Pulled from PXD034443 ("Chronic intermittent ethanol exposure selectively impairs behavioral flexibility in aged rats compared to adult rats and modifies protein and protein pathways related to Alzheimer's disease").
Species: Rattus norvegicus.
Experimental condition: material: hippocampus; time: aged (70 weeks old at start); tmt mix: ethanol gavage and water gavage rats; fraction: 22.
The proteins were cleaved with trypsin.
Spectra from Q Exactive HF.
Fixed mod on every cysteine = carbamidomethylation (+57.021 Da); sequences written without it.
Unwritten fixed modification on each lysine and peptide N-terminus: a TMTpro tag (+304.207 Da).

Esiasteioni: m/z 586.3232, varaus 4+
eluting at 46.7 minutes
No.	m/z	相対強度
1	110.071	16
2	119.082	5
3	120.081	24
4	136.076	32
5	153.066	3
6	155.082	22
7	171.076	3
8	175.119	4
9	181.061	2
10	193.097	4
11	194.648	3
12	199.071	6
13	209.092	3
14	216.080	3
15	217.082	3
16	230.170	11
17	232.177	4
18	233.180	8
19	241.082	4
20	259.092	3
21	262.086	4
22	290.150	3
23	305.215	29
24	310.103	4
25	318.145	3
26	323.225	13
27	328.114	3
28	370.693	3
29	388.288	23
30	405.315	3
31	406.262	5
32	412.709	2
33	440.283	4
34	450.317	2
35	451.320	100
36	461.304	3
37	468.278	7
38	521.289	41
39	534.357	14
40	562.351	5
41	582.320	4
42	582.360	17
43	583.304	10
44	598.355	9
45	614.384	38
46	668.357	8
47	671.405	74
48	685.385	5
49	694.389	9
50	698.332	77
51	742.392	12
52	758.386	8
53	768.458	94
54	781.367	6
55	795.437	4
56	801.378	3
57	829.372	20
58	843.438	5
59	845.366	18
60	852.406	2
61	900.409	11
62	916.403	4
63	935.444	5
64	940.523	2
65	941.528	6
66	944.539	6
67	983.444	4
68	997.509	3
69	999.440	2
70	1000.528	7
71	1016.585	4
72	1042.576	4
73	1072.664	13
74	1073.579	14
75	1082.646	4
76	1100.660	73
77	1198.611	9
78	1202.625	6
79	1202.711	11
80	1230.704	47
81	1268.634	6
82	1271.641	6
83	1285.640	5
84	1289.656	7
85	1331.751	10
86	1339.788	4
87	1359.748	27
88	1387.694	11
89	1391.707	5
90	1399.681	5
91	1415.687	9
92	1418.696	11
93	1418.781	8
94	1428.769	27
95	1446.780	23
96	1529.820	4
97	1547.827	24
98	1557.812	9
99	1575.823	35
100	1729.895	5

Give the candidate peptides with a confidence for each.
{"TDFKEESEPGYK": 0.99}

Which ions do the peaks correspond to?
120.081  immonium F
136.076  immonium Y
305.215  intact tag
318.145  internal-PGY
406.262  b(1)
451.320  y(1)
521.289  b(2)
614.384  y(2)
668.357  b(3)
671.405  y(3)
768.458  y(4)
1072.664  a(4)
1082.646  b(4)-H2O
1100.660  b(4)

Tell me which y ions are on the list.
y1, y2, y3 and y4.